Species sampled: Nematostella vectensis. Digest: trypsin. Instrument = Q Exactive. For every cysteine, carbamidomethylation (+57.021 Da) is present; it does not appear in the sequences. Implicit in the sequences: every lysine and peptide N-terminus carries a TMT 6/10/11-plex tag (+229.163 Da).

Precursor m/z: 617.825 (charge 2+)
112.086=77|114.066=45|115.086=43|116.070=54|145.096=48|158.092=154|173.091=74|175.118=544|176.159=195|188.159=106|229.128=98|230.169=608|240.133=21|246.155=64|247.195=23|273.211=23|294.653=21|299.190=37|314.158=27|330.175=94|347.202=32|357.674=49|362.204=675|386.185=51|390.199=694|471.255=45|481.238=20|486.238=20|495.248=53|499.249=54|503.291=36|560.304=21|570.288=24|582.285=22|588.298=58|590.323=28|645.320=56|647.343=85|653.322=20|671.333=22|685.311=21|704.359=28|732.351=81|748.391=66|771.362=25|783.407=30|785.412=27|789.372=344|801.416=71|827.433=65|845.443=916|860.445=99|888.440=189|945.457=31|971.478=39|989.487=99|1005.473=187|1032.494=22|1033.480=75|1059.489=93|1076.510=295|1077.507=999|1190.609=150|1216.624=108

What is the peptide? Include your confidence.
CPTGSGVTAR
Probability correct: 99%
Other possibilities: none close

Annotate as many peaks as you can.
112.086 is immonium R-NH3; 145.096 is internal TA-CO; 158.092 is y1-NH3; 173.091 is internal TA; 175.118 is y1; 229.128 is y2-NH3; 230.169 is intact tag; 246.155 is y2; 330.175 is y3-NH3; 347.202 is y3; 362.204 is a1; 390.199 is b1; 499.249 is internal PTGSGV; 503.291 is y5; 560.304 is a3; 570.288 is b3-H2O; 588.298 is b3; 590.323 is y6; 645.320 is b4; 647.343 is y7; 704.359 is a5; 732.351 is b5; 748.391 is y8; 771.362 is b6-H2O; 789.372 is b6; 827.433 is y9-H2O; 845.443 is y9; 860.445 is a7; 888.440 is b7; 971.478 is b8-H2O; 989.487 is b8

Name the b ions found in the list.
b1, b3, b4, b5, b6, b7 and b8.

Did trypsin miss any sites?
No, none.

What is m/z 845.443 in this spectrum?
The m/z 845.443 peak is y9, meaning the last 9 residues (PTGSGVTAR), charge 1+.

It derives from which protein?
trans-L-3-hydroxyproline dehydratase (NEMVEDRAFT_v1g230391, A7SKB9), residues 251 to 260.